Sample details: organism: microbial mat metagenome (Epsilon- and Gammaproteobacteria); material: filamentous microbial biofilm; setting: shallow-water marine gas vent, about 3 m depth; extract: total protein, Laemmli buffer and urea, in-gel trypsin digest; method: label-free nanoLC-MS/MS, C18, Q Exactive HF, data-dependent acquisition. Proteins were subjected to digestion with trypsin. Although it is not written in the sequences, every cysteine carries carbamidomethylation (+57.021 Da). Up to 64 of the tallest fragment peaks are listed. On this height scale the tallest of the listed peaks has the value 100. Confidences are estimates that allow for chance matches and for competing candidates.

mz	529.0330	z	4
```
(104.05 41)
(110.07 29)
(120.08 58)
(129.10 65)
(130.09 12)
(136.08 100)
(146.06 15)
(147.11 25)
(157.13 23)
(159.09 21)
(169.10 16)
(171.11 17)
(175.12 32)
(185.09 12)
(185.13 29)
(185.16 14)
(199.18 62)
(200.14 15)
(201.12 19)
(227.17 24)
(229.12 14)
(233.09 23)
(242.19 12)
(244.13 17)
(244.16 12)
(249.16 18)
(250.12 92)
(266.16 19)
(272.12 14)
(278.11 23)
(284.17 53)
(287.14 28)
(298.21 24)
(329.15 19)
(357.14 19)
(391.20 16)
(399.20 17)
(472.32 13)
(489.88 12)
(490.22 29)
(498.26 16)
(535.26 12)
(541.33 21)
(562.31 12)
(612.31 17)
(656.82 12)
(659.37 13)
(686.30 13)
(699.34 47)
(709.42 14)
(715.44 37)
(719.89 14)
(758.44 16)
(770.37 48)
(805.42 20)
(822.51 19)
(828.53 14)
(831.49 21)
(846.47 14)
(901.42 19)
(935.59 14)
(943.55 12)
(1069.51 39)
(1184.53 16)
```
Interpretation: NYLIALLKDPAMASNVDHK
Confidence in the match: likely
Also possible: NYLIALIKDPAMASNVDHK - unlikely
Mass alone cannot separate the I and L versions.
Measured neutral mass: 2112.103 Da
Peak assignments, taking the likeliest candidate: 104.05 is imm(M), 110.07 is imm(H), 129.10 is y_1-18, 130.09 is y_1-17, 136.08 is imm(Y), 147.11 is y_1, 157.13 is internal IA-28, 169.10 is internal PA, 185.13 is internal IA, 199.18 is internal LI-28, 227.17 is internal LI, 242.19 is internal LK, 244.13 is internal KD, 250.12 is a_2, 266.16 is y_2-18, 278.11 is b_2, 284.17 is y_2, 298.21 is internal LIA, 391.20 is b_3, 399.20 is y_3, 498.26 is y_4, 535.26 is y_10^2, 612.31 is y_5, 656.82 is y_12^2, 699.34 is y_6, 770.37 is y_7, 805.42 is y_15^2, 901.42 is y_8, 1069.51 is y_10, 1184.53 is y_11